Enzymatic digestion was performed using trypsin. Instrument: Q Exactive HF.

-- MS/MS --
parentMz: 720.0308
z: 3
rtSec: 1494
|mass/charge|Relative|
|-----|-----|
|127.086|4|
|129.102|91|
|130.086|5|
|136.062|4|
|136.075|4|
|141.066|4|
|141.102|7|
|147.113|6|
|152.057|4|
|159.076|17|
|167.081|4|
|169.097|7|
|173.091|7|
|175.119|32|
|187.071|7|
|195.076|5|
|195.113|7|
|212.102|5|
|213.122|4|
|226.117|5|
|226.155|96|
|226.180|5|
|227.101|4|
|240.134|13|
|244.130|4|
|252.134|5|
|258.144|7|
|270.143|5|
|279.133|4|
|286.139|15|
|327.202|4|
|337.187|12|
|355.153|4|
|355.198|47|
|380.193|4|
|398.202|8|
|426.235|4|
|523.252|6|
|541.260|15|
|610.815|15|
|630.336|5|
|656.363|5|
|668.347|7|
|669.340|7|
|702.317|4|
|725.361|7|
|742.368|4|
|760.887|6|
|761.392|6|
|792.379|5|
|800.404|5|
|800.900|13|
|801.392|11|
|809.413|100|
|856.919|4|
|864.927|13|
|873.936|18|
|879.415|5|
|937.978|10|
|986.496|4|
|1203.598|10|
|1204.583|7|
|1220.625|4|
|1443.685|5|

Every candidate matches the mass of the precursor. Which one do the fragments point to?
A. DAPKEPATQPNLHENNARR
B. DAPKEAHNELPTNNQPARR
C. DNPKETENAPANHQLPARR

Selected: A, DAPKEPATQPNLHENNARR. Compare the matched b and y ions: 13 for A, 7 for B and 1 for C.

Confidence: very strong, 99%
Ions assigned: y1 (175.119), y5 (630.336), y6²⁺ (380.193), y10 (1220.625), y10²⁺ (610.815), y12²⁺ (725.361), y13²⁺ (760.887), y14²⁺ (809.413), y15²⁺ (873.936), y16²⁺ (937.978), y17²⁺ (986.496), b2 (187.071), b5 (541.260), y6-NH3 (742.368), y7-NH3 (879.415), y10-NH3 (1203.598), y14-H2O²⁺ (800.404), y14-NH3²⁺ (800.900), y15-H2O²⁺ (864.927), b5-H2O (523.252), b8-H2O (792.379), a2 (159.076), int PAT-H2O (252.134), int PAT (270.143), int PKE-H2O (337.187), int PKE (355.198), int PATQ (398.202), int APKE (426.235), y13²⁺ iso1 (761.392)